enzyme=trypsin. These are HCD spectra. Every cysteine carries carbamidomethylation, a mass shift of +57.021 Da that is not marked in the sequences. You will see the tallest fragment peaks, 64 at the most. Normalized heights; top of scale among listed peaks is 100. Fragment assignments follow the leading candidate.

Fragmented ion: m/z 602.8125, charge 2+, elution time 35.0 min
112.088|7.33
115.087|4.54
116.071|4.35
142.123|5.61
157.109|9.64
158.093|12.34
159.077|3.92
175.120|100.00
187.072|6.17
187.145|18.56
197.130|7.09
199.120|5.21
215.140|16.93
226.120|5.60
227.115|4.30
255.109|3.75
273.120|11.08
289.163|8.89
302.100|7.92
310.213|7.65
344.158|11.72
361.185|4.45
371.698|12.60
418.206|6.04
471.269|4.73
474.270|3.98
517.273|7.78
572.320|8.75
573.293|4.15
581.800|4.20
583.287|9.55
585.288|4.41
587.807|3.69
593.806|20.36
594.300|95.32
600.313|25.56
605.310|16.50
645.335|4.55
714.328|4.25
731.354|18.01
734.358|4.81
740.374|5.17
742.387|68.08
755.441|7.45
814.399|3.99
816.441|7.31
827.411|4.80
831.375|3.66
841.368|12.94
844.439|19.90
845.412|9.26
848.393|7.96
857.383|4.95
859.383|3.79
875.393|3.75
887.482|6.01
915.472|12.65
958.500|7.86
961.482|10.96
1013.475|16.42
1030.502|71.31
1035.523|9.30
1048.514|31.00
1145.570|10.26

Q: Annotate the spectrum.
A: 175.120 [y1] | 361.185 [y3] | 474.270 [y4] | 605.310 [y5] | 734.358 [y6] | 848.393 [y7] | 961.482 [y8] | 1048.514 [y9] | 471.269 [b4] | 600.313 [b5] | 731.354 [b6] | 844.439 [b7] | 915.472 [b8] | 1030.502 [b9] | 157.109 [y1-H2O] | 158.093 [y1-NH3] | 273.120 [y2-NH3] | 344.158 [y3-NH3] | 831.375 [y7-NH3] | 227.115 [b2-NH3] | 583.287 [b5-NH3] | 714.328 [b6-NH3] | 827.411 [b7-NH3] | 1013.475 [b9-NH3] | 572.320 [a5] | 816.441 [a7] | 887.482 [a8] | 593.806 [precursor-H2O^2] | 594.300 [precursor-NH3^2] | 159.077 [int AD-CO] | 187.072 [int AD] | 112.088 [imm(R-NH3)]

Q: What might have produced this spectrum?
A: RSINEMLADR
Chance of being right: 99%

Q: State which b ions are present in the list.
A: b4, b5, b6, b7, b8 and b9.

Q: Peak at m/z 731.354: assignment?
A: You are looking at b6 at m/z 731.354, which corresponds to the first 6 residues (RSINEM), charge 1+.